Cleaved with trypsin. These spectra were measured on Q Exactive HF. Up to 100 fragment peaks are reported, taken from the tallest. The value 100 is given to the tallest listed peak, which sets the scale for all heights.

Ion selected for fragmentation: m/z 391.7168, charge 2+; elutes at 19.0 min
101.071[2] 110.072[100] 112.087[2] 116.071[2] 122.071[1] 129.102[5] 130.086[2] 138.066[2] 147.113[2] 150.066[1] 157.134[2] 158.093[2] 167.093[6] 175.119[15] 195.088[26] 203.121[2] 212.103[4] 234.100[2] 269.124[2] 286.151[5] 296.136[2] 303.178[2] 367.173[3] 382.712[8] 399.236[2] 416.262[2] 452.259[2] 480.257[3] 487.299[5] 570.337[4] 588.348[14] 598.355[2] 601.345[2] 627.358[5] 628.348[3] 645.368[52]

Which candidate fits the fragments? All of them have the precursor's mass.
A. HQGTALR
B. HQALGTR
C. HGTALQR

C (HGTALQR).

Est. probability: 99%
Peak annotations: H immonium 110.072 | y6 645.368 | b2 195.088 | y1 175.119 | y5 588.348 | parent-18^2 382.712 | a2 167.093 | y2-17 286.151 | y4 487.299 | y6-18 627.358 | y5-18 570.337 | y6-17 628.348 | b4 367.173 | b5 480.257 | y1-17 158.093 | y3-17 399.236 | y3 416.262 | y2 303.178 | b3 296.136 | Q immonium 101.071 | R-17 immonium 112.087 | a5 452.259